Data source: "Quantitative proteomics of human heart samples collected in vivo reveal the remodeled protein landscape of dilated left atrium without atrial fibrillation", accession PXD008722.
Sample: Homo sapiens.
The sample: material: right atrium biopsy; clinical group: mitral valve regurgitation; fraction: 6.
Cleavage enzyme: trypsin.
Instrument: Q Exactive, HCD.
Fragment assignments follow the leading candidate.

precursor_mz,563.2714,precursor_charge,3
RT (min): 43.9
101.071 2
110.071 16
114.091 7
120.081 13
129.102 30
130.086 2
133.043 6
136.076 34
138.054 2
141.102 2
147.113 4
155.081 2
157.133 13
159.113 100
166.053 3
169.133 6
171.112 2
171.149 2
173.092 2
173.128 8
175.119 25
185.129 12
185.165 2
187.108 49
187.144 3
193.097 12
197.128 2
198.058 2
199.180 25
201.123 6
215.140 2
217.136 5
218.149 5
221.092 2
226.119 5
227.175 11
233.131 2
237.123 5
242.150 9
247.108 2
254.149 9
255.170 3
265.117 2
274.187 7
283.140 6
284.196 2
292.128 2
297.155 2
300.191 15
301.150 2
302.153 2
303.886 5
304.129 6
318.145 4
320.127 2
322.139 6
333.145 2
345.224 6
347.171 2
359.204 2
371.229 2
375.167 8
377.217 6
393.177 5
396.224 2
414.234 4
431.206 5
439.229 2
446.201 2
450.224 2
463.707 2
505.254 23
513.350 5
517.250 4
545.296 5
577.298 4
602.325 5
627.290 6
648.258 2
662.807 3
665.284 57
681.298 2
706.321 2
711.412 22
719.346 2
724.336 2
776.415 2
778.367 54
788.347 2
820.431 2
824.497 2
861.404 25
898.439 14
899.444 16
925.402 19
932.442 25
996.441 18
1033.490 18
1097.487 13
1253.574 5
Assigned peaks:
175.119,y1
274.187,y2
345.224,y3
505.254,y4
665.284,y5
333.145,y5²⁺
778.367,y6
925.402,y7
996.441,y8
1097.487,y9
187.108,b2
300.191,b3
371.229,b4
648.258,y5-NH3
861.404,y7-CH4SO
932.442,y8-CH4SO
1033.490,y9-CH4SO
1253.574,y11-CH4SO
159.113,a2
155.081,internal TA-H2O
157.133,internal IA-CO
171.112,internal AV
173.092,internal TA
185.129,internal IA
193.097,internal GY-CO
221.092,internal GY
237.123,internal YT-CO
242.150,internal IAG
247.108,internal YT-H2O
265.117,internal YT
284.196,internal VIA
292.128,internal AGY
304.129,internal GYT-H2O
320.127,internal TAM[+15.9949]
322.139,internal GYT
393.177,internal AGYT
133.043,Imm-C(cam)
136.076,Imm-Y
First choice: SVIAGYTAM[+15.9949]LC[+57.0215]C[+57.0215]AVR (0.99)
Modified residues: oxidation on M9, carbamidomethylation on C11 and carbamidomethylation on C12; Calculated mass: 1686.7892 Da; Mass error: +1.9 ppm; Explained intensity: 64%; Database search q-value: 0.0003; Taxon: Homo sapiens; Precursor neutral mass: 1686.792 Da; Order not shown by the fragments: S1-V2, G5-Y6